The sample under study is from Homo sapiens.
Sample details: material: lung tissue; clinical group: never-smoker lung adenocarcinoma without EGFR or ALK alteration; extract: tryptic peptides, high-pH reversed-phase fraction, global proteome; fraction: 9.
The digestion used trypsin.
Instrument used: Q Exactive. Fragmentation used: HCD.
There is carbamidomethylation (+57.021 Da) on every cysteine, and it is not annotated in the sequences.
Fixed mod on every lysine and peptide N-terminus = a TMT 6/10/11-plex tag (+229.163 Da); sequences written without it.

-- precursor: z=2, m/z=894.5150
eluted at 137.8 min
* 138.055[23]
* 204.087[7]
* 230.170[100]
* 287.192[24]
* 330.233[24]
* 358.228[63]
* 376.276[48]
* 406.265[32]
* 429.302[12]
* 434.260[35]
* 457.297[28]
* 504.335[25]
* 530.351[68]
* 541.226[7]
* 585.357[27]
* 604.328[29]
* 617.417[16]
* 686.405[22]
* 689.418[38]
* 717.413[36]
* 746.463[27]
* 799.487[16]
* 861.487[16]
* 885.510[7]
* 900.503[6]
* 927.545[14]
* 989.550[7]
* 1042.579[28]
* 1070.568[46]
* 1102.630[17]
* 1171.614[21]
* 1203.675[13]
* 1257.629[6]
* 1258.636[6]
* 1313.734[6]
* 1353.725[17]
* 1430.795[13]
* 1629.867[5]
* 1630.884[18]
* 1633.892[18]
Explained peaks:
mz,ion
376.276,y1 +K
504.335,y2 +Q
617.417,y3 +L
746.463,y4 +E
861.487,y5 +D
989.550,y6 +Q
1102.630,y7 +L
1203.675,y8 +T
1430.795,y10 +VQ
358.228,b1 +Q
457.297,b2 +V
585.357,b3 +Q
686.405,b4 +T
799.487,b5 +L
927.545,b6 +Q
1042.579,b7 +D
1171.614,b8 +E
1313.734,y9-H2O
330.233,a1
429.302,a2
885.510,precursor-H2O(2+)
230.170,intact tag
Top candidate: QVQTLQDELQK
Confidence: confident
Mods: only the fixed ones; Chemical formula: C72[13C]8H136N18[15N]2O25; Precursor error: -2.2 ppm; Intensity explained: 57%; Bond coverage: 10 of 10; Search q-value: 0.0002; From protein: Microtubule-actin cross-linking factor 1, isoforms 1/2/3/4/5 (MACF1, Q9UPN3); Position in protein: 3876-3886; Measured neutral mass: 1787.015 Da